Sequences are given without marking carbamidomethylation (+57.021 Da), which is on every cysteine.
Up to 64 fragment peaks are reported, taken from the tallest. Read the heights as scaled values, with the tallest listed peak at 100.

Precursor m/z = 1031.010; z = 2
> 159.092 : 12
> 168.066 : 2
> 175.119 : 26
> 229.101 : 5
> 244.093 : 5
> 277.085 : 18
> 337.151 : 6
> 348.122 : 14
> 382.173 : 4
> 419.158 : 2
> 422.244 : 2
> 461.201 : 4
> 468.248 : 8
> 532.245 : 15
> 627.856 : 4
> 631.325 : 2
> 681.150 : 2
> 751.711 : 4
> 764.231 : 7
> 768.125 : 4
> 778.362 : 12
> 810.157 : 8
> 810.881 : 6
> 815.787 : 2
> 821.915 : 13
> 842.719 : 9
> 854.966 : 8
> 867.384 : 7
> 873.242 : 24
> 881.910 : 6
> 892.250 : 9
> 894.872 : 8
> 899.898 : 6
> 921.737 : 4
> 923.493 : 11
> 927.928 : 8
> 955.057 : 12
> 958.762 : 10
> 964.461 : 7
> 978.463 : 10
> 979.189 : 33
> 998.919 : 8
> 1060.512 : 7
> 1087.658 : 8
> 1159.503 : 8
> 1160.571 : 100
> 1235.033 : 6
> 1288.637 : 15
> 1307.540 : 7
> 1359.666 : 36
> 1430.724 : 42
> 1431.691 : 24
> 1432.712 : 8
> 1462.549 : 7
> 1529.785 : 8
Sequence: ALM(ox)EAVAAQPVSVGICGSER, 0.90
Monoisotopic mass: 2060.0031 Da
Bond coverage: 9 of 19
Observed mass: 2060.005 Da
Order taken from the database: A1-E4, P10-V11, S12-V13, G14-E19
Identified fragments:
- 175.119: y1+
- 277.085: M(ox)E internal
- 348.122: M(ox)EA internal
- 461.201: b4+
- 468.248: b5-CH4SO+
- 532.245: b5+
- 631.325: b6+
- 778.362: y7+
- 964.461: y9+
- 1160.571: y11+
- 1288.637: y12+
- 1359.666: y13+
- 1430.724: y14+
- 1529.785: y15+

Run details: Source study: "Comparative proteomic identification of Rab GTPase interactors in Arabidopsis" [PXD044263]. Sample origin: Arabidopsis thaliana. Conditions of this sample: strain: Col-0; material: roots; treatment: naphthyl acetic acid; dose: 5 µM; time: 3 days after treatment (17 days growth); medium: 0.3x Murashige and Skoog, 1% sucrose, liquid; extract: anti-GFP co-immunoprecipitation of crosslinked microsomes. Peptides were generated by digestion with trypsin. Spectra were acquired on Q Exactive.